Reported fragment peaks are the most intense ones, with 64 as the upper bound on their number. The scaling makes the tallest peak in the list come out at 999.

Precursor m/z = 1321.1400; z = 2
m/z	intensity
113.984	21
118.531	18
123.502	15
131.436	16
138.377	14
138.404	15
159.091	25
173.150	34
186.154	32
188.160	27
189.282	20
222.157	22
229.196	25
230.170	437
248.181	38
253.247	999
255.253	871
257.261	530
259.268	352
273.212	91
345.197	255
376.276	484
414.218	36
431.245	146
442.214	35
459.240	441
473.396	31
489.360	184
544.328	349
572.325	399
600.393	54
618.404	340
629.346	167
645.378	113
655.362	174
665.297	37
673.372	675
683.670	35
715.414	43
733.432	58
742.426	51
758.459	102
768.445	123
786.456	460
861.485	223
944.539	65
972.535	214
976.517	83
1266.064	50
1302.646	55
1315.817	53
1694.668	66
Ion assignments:
mz,ion
376.276,y(1)
489.360,y(2)
618.404,y(3)
733.432,y(4)
861.485,y(6)
976.517,y(7)
345.197,b(1)
459.240,b(2)
572.325,b(3)
673.372,b(4)
786.456,b(5)
972.535,b(6)
600.393,y(3)-18
715.414,y(4)-18
1302.646,y(10)-64
442.214,b(2)-17
655.362,b(4)-18
768.445,b(5)-18
431.245,a(2)
544.328,a(3)
645.378,a(4)
758.459,a(5)
944.539,a(6)
159.091,imm. W
230.170,intact tag
Putative IDs:
  (tmt)-DNLTLWTSDM(ox)QDDGADEIK(tmt) (confidence 99%)
Theoretical neutral mass: 2640.2631 Da; Explained intensity: 60%; Cleavages seen: 12 of 18; Observed mass: 2640.265 Da

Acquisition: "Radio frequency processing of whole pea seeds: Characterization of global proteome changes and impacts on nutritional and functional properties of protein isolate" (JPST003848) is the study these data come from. Organism of origin: Lathyrus oleraceus subsp. oleraceus. Conditions of this sample: material: seed protein isolate. Cleaved with trypsin. Note that the instrument was Q Exactive.